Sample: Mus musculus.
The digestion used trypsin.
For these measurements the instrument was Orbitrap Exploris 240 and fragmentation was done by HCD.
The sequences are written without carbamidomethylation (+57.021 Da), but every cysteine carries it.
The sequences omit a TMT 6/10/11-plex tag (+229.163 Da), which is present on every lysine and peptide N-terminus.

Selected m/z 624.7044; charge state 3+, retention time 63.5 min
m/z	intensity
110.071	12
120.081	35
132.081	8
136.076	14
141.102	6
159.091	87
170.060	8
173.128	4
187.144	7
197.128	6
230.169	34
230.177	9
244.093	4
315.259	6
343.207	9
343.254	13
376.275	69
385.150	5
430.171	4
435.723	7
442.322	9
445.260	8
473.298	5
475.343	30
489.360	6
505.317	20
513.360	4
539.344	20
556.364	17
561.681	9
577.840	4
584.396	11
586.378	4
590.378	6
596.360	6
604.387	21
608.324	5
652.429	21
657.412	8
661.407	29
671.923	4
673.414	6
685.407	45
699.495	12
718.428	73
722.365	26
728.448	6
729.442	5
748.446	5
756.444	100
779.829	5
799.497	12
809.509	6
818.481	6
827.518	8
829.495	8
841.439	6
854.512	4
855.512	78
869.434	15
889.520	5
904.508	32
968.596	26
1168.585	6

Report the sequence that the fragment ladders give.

With a charge of 3+, the precursor at m/z 624.7044 amounts to 1871.091 Da as a neutral molecule.

y ladder from the C-terminus, baseline water + proton = 19.018:
y1 376.275: +357.257 = K(+229.16)
y2 475.343: +99.068 = V
y3 604.387: +129.044 = E
y4 661.407: +57.020 = G
y5 718.428: +57.021 = G
y6 904.508: +186.080 = W
Intact peptide (MH+) less the final y ion: 967.59 = a gap (residues unknown)

From a start of one proton (1.007), the b ions read from the N-terminal end:
b1 343.254: +342.247 = L/I with the terminal +229.16
b2 442.322: +99.068 = V
b3 556.364: +114.042 = N
b4 685.407: +129.043 = E
b5 756.444: +71.037 = A
b6 855.512: +99.068 = V
b7 968.596: +113.084 = L/I

The sequence assigned to this spectrum is IVNEAVIWGGEVK, and its computed mass is 1871.092 Da. Note that the steps do not separate L from I.

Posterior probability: 99%
Fragment ions: 376.275 is y1, 475.343 is y2, 604.387 is y3, 661.407 is y4, 718.428 is y5, 904.508 is y6, 343.254 is b1, 442.322 is b2, 556.364 is b3, 685.407 is b4, 756.444 is b5, 855.512 is b6, 968.596 is b7, 586.378 is y3-18, 315.259 is a1, 657.412 is a4, 728.448 is a5, 827.518 is a6, 244.093 is int(NE), 430.171 is int(WGGE), 159.091 is immonium W, 230.169 is tag ion